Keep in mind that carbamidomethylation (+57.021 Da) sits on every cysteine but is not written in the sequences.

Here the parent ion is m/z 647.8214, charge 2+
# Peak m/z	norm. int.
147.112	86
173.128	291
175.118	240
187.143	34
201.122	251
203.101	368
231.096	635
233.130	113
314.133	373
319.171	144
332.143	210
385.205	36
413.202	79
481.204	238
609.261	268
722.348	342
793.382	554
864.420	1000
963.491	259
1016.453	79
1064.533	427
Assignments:
- y1 +K, 147.11
- y4 +SSC, 481.20
- y5 +Q, 609.26
- y6 +I, 722.35
- y7 +A, 793.38
- y8 +A, 864.42
- y9 +V, 963.49
- y10 +T, 1064.53
- b2 +TE, 231.10
- b3 +T, 332.14
- b3-H2O, 314.13
- b4-H2O, 413.20
- a2, 203.10
- TV-CO internal, 173.13
- TV internal, 201.12
Best hit: TETVAAIQSSCK
Conf.: very strong, 99%
Formula: C52H91N15O21S | Monoisotopic mass: 1293.6235 Da | Bonds covered: 8 of 11 | Neutral mass: 1293.628 Da | Residues the ladder does not order: T1-E2, S9-C11

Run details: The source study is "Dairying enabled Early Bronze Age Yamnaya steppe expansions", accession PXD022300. Experimental condition: organism: Homo sapiens; material: dental calculus (ancient). Protease used: trypsin. Acquired on Q Exactive HF.